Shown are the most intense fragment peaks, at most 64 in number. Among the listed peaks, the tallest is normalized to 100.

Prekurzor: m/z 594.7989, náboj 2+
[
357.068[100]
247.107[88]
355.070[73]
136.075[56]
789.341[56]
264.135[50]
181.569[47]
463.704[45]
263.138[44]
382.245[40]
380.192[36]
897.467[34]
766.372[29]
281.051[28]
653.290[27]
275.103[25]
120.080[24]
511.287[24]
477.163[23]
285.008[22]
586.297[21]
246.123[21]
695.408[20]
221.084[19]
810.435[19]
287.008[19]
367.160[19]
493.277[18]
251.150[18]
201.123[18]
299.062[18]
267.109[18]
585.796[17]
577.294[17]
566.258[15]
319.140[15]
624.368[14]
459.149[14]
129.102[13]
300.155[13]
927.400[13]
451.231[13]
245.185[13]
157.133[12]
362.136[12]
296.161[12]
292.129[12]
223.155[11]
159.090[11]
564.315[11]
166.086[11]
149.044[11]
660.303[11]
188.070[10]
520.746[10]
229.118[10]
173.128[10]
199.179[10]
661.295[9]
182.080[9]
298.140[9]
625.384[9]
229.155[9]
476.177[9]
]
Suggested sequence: QYSDALEHLL
Confidence: 99%
Other contenders: nothing close
Modifications: none | Error: +0.8 ppm | Explained intensity: 39% | Source protein: NADH dehydrogenase [ubiquinone] 1 alpha subcomplex subunit 10, mitochondrial (NDUFA10, O95299) | Protein's organism: Homo sapiens | Observed mass: 1187.583 Da | Residues the ladder does not order: Q1-Y2
Explained peaks:
immonium Y	136.08
b7-H2O+	789.34
a2+	264.14
b8-H2O++	463.70
y3+	382.25
int. LEH	380.19
y8+	897.47
b2-NH3+	275.10
y4+	511.29
b4-NH3+	477.16
parent-H2O++ iso1	586.30
y6+	695.41
y7+	810.44
y4-H2O+	493.28
parent-H2O++	585.80
y5+	624.37
int. DAL	300.16
int. ALEH	451.23
y2+	245.19
b3-NH3+	362.14
b2+	292.13
b6-H2O+	660.30
b4-H2O+	476.18

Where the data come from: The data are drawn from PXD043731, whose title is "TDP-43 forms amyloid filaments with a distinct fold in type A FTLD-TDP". The sample was obtained from Homo sapiens. Proteolysis was carried out with chymotrypsin. Run on Orbitrap Eclipse, fragmented with HCD.